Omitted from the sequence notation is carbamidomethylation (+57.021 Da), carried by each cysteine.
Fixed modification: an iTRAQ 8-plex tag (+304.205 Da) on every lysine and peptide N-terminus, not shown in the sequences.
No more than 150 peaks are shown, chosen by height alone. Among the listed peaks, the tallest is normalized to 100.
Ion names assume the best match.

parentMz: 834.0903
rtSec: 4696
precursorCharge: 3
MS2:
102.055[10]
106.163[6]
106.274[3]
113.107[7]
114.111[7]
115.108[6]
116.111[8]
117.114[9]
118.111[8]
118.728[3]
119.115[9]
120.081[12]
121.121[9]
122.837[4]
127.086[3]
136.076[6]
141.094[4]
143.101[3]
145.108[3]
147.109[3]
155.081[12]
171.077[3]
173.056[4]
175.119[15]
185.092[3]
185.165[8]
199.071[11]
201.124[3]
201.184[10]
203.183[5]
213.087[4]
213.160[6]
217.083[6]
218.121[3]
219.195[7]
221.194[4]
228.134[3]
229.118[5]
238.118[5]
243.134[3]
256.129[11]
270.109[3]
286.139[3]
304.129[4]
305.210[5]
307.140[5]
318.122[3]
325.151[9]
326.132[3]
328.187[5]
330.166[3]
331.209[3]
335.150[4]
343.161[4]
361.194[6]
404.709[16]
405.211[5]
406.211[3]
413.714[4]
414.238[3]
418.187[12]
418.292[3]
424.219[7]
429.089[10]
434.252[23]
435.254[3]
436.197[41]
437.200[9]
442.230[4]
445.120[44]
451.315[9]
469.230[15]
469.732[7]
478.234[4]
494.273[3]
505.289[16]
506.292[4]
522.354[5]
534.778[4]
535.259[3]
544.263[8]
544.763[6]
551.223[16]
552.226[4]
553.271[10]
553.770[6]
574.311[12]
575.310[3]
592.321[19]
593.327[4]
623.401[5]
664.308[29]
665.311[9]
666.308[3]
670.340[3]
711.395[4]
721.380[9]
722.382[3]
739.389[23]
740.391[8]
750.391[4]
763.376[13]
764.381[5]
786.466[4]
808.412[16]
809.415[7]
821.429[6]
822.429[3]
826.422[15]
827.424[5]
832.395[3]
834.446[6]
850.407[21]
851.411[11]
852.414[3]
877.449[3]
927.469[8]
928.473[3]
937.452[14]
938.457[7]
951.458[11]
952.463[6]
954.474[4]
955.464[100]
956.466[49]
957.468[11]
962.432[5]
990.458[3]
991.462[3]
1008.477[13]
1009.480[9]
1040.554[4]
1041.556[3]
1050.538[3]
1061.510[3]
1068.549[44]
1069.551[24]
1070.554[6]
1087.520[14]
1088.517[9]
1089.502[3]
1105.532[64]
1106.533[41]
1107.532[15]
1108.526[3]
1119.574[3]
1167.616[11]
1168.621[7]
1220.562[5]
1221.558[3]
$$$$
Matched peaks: 175.12 [y1], 335.15 [y2], 436.20 [y3], 551.22 [y4], 664.31 [y5], 763.38 [y6], 850.41 [y7], 951.46 [y8], 1008.48 [y9], 1105.53 [y10], 553.27 [y10^2], 1220.56 [y11], 434.25 [b1], 505.29 [b2], 592.32 [b3], 739.39 [b4], 826.42 [b5], 955.46 [b6], 1068.55 [b7], 1167.62 [b8], 318.12 [y2-NH3], 418.19 [y3-H2O], 832.40 [y7-H2O], 990.46 [y9-H2O], 1087.52 [y10-H2O], 544.26 [y10-H2O^2], 574.31 [b3-H2O], 721.38 [b4-H2O], 808.41 [b5-H2O], 937.45 [b6-H2O], 1050.54 [b7-H2O], 711.40 [a4], 927.47 [a6], 1040.55 [a7], 127.09 [int PG-CO], 155.08 [int PG], 185.09 [int DP-CO], 185.17 [int LV-CO], 199.07 [int SE-H2O], 201.12 [int LD-CO], 213.09 [int DP], 213.16 [int LV], 217.08 [int SE], 229.12 [int LD], 238.12 [int PGT-H2O], 243.13 [int EL], 256.13 [int PGT], 270.11 [int DPG], 328.19 [int VLD], 330.17 [int SEL], 343.16 [int PGTS], 442.23 [int PGTSV], 102.06 [imm. E], 305.21 [whole tag], 113.11 [reporter], 114.11 [reporter], 115.11 [reporter], 116.11 [reporter], 117.11 [reporter], 118.11 [reporter], 119.12 [reporter], 121.12 [reporter], 435.25 [b1 13C], 437.20 [y3 13C], 506.29 [b2 13C], 544.76 [y10-H2O^2 13C], 552.23 [y4 13C], 553.77 [y10^2 13C], 575.31 [b3-H2O 13C], 593.33 [b3 13C], 665.31 [y5 13C], 666.31 [y5 13C2], 722.38 [b4-H2O 13C], 740.39 [b4 13C], 764.38 [y6 13C], 809.42 [b5-H2O 13C], 827.42 [b5 13C], 851.41 [y7 13C], 852.41 [y7 13C2], 928.47 [a6 13C], 938.46 [b6-H2O 13C], 952.46 [y8 13C], 956.47 [b6 13C], 957.47 [b6 13C2], 991.46 [y9-H2O 13C], 1009.48 [y9 13C], 1041.56 [a7 13C], 1069.55 [b7 13C], 1070.55 [b7 13C2], 1088.52 [y10-H2O 13C], 1106.53 [y10 13C], 1107.53 [y10 13C2], 1108.53 [y10 13C3], 1168.62 [b8 13C], 1221.56 [y11 13C]
Proposed sequence: EASFSELVLDPGTSVIDTCR
Probability: 0.99
Modified residues: only the fixed ones
Elemental formula: C100[13C]7H174N27[15N]O38S
Measured neutral mass: 2499.249 Da
Order not fixed by the main ion series: none

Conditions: The sample was sourced from Rattus rattus. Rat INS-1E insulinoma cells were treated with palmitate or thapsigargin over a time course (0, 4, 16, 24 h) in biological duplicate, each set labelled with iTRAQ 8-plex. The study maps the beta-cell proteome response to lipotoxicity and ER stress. Experimental condition: material: INS-1E insulinoma cells; strain: INS-1E. The proteins had been digested by trypsin. Spectra from LTQ Orbitrap Velos, fragmentation method HCD.